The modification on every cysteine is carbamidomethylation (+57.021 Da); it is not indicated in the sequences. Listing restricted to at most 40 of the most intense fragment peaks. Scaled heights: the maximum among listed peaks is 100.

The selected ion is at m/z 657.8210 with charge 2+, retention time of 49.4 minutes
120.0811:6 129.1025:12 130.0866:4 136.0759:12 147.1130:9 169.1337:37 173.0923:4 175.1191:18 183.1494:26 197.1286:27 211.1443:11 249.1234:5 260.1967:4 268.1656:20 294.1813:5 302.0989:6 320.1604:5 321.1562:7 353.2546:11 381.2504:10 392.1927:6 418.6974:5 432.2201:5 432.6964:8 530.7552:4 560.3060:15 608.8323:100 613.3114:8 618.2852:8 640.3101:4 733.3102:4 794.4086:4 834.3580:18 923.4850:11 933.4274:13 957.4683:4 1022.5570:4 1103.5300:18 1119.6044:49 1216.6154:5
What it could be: {"DDAAKEPHLTAF": "very low, 25%"}
Explained peaks: 302.0989 (b3), 432.6964 (b8 2+), 320.1604 (y3-H2O), 530.7552 (b10-H2O 2+), 120.0811 (Imm-F)

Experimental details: Sample source (organism): Ectocarpus siliculosus. The study surveys histone post-translational modifications in the brown alga Ectocarpus by mass spectrometry of gel-purified histones. It combines this census with ChIP-seq and RNA-seq of sporophyte and gametophyte generations to relate histone marks to generation-biased gene expression. The deposited runs are identification runs. Experimental condition: strain: Ec32; material: histones from isolated nuclei; extract: acid-extracted histones, SDS-PAGE gel band, protease digest. Enzymatic digestion was performed using trypsin. Instrument = Q Exactive HF-X; fragmentation = HCD.